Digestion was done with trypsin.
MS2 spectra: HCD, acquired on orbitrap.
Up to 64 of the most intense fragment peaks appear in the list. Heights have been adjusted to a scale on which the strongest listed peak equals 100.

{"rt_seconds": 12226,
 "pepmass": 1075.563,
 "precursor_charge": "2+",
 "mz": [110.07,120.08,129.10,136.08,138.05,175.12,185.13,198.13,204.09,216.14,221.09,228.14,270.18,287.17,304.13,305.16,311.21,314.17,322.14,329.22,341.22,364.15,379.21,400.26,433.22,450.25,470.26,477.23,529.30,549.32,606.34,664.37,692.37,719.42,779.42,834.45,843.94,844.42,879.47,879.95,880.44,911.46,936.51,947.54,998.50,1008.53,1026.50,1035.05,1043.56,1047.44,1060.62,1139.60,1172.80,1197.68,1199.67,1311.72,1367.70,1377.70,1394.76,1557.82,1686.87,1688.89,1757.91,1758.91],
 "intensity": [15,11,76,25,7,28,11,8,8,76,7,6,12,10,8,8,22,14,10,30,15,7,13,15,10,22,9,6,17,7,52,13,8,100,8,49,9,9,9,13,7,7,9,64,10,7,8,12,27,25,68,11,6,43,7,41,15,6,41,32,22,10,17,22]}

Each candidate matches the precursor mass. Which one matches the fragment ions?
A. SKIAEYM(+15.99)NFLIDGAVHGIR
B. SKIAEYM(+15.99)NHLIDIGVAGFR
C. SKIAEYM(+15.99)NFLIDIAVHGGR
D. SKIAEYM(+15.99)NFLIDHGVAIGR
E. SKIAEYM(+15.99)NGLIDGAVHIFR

B: SKIAEYM(+15.99)NHLIDIGVAGFR. How many b and y ions match? 9 for A, 17 for B, 9 for C, 9 for D and 9 for E.

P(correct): 99%
What each peak is: 110.07 (imm(H)); 120.08 (imm(F)); 136.08 (imm(Y)); 175.12 (y1); 185.13 (int IA); 198.13 (b2-18); 216.14 (b2); 228.14 (int GVA); 270.18 (int IGV); 305.16 (y2-17); 311.21 (b3-18); 314.17 (int IAE); 329.22 (b3); 341.22 (int IGVA); 364.15 (int AEY); 379.21 (y3); 400.26 (b4); 433.22 (y4-17); 450.25 (y4); 477.23 (int IAEY); 529.30 (b5); 549.32 (y5); 606.34 (y6); 664.37 (a6); 692.37 (b6); 719.42 (y7); 834.45 (y8); 911.46 (y16(2+)); 947.54 (y9); 1026.50 (b9-64); 1043.56 (parent-64(2+)); 1060.62 (y10); 1197.68 (y11); 1311.72 (y12); 1367.70 (b12-64); 1394.76 (y13-64); 1557.82 (y14-64); 1686.87 (y15-64); 1757.91 (y16-64); 1758.91 (y16-64 iso1)